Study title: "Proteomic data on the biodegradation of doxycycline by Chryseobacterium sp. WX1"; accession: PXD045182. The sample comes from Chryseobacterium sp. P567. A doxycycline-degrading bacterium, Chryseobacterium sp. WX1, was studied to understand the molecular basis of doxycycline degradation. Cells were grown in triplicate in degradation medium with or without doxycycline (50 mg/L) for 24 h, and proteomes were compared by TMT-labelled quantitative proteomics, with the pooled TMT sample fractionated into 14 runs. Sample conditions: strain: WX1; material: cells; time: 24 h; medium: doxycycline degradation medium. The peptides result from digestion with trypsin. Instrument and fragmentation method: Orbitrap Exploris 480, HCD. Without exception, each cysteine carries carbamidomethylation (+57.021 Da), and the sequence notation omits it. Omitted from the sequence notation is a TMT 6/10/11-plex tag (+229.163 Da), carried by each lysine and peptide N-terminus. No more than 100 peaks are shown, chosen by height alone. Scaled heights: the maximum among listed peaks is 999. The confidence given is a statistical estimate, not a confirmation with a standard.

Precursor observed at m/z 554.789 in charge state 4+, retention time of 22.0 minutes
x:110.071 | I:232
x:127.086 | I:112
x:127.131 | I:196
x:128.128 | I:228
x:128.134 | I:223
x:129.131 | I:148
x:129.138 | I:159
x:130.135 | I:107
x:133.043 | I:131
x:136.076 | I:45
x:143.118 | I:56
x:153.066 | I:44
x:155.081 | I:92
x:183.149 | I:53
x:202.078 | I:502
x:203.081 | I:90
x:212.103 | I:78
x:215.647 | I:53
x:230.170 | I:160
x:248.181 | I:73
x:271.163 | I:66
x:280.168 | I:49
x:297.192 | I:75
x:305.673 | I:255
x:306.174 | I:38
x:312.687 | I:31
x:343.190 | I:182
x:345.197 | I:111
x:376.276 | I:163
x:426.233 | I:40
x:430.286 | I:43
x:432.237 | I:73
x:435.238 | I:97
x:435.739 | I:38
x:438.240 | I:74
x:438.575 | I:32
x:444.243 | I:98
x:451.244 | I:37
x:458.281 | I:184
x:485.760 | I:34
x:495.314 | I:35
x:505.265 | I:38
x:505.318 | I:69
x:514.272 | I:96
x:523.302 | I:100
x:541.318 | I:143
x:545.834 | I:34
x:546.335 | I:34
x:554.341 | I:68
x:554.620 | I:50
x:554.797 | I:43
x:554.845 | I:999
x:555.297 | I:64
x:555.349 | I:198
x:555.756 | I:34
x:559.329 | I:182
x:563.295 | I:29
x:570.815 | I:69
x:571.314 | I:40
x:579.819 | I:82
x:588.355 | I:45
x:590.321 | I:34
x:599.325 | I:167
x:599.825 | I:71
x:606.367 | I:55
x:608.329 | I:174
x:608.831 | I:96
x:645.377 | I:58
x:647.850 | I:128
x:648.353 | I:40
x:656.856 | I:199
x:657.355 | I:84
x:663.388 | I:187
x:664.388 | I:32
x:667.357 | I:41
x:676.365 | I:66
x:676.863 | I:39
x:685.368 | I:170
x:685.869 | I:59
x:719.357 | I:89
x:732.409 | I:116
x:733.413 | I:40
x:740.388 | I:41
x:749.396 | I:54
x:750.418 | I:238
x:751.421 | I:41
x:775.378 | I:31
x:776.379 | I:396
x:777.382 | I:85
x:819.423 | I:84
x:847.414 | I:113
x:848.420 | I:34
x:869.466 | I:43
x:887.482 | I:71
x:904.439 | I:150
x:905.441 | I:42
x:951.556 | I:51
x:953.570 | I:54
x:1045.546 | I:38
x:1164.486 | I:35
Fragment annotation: none
Putative peptide: unidentified